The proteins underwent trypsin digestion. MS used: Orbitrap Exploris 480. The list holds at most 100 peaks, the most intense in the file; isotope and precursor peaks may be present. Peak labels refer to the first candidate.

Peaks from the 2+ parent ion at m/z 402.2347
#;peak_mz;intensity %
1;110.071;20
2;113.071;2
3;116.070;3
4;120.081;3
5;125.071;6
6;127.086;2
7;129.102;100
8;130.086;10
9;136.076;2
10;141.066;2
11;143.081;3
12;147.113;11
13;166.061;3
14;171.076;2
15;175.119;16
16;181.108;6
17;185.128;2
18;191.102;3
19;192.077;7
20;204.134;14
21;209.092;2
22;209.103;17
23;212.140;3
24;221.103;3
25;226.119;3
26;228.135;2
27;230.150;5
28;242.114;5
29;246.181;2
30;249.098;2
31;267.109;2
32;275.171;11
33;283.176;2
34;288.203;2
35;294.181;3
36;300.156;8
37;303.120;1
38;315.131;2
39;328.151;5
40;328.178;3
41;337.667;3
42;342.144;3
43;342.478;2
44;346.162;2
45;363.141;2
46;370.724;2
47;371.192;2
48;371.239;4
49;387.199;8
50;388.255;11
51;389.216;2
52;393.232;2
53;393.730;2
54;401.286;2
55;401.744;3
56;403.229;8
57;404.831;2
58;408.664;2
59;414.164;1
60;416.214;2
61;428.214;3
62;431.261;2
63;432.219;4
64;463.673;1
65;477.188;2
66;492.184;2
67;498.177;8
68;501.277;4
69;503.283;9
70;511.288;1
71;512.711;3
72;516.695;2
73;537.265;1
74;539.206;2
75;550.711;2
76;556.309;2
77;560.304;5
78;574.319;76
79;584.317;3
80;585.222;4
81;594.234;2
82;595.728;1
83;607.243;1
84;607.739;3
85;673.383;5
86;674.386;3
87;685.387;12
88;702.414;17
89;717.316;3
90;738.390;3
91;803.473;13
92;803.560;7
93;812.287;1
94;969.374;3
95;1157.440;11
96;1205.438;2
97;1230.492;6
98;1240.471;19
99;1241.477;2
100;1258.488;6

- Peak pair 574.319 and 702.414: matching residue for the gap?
  It works out to 128.095, which fits lysine (K) (residue mass 128.095).

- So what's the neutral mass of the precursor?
  Take the m/z, subtract 1.00728, multiply what remains by 2, and you get 802.455 Da.

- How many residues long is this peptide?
  Number of residues: 8.

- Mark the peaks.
  129.102 = y(1)-H2O, 574.319 = y(6), 702.414 = y(7), 204.134 = y(2), 685.387 = y(7)-NH3, 275.171 = y(3), 388.255 = y(4), 147.113 = y(1), 130.086 = y(1)-NH3, 503.283 = y(5), 300.156 = internal ADL, 230.150 = b(2), 212.140 = b(2)-H2O, 371.192 = internal ADLA, 556.309 = y(6)-H2O, 283.176 = b(3)-H2O, 416.214 = b(4), 393.232 = precursor-H2O++, 511.288 = b(5)-H2O

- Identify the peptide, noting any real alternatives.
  {"TKADLAGK": 0.99}

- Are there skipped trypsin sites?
  Yes: after K2 (1 in all).

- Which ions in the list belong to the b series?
  b2 and b4.